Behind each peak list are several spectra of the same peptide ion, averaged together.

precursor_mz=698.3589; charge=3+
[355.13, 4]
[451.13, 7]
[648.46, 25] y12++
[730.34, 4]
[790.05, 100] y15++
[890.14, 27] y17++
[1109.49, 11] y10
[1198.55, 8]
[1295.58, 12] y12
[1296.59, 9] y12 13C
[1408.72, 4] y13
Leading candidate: EGQSIGIIADGEDKNGKPHK
How sure: 0.90
Modified residues: none
Elemental formula: C88H145N27O32
Theoretical neutral mass: 2092.0549 Da
Backbone bonds with an ion: 5 of 19
Order not shown by the fragments: E1-Q3, S4-I5, G6-I7, A9-D10, G11-K20

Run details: The sample was obtained from Zea mays. Dissociation method: HCD. Fragments were measured at unit resolution, so match them within 0.5 m/z.